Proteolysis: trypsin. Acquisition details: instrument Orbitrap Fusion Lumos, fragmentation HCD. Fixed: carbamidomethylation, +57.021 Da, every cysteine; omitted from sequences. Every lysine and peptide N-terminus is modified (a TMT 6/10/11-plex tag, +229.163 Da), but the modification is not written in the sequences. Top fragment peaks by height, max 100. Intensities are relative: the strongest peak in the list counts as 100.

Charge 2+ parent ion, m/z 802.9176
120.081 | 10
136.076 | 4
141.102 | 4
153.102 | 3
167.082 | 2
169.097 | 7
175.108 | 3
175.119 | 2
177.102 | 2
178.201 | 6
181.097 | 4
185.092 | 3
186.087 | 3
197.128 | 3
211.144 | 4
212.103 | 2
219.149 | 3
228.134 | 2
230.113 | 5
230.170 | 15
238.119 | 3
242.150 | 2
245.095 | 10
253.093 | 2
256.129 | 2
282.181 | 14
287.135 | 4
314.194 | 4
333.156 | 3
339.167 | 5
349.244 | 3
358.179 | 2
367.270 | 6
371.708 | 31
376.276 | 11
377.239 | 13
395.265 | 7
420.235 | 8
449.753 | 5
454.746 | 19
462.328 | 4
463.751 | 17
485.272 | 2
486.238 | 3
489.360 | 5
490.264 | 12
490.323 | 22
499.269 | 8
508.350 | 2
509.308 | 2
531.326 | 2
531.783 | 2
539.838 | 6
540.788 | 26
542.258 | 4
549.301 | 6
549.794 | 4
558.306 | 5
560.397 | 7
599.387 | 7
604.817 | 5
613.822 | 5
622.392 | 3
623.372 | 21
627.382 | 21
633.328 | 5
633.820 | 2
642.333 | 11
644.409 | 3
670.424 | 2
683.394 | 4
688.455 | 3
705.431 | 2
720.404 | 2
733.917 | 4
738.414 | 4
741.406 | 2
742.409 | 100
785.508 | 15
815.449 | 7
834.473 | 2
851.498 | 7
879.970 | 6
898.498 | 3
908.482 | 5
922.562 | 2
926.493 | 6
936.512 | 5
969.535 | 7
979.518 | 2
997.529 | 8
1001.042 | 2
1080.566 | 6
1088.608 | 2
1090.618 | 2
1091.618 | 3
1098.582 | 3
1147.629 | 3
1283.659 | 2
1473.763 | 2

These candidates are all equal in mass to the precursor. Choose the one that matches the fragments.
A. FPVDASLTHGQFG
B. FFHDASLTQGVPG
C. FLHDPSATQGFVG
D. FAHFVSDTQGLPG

C, i.e. FLHDPSATQGFVG. Ion matches (b and y): 1 for A, 1 for B, 14 for C and 1 for D.

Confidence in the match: confident, 99%
Fragment ions: 120.081 [immonium F]; 167.082 [internal PS-18]; 175.108 [y(2)]; 185.092 [internal PS]; 186.087 [internal QG]; 212.103 [internal TQ-18]; 230.113 [internal TQ]; 230.170 [whole tag]; 238.119 [internal PSA-18]; 253.093 [internal HD]; 256.129 [internal PSA]; 287.135 [internal TQG]; 333.156 [internal QGF]; 349.244 [a(1)]; 377.239 [b(1)]; 454.746 [b(6)-18^2]; 462.328 [a(2)]; 463.751 [b(6)^2]; 490.264 [b(7)-18^2]; 490.323 [b(2)]; 499.269 [b(7)^2]; 540.788 [b(8)-18^2]; 542.258 [internal PSATQG]; 549.794 [b(8)^2]; 599.387 [a(3)]; 604.817 [b(9)-18^2]; 613.822 [b(9)^2]; 627.382 [b(3)]; 633.328 [b(10)-18^2]; 633.820 [b(10)-17^2]; 642.333 [b(10)^2]; 742.409 [b(4)]; 898.498 [a(6)]; 908.482 [b(6)-18]; 926.493 [b(6)]; 969.535 [a(7)]; 979.518 [b(7)-18]; 997.529 [b(7)]; 1080.566 [b(8)-18]; 1098.582 [b(8)]; 1283.659 [b(10)]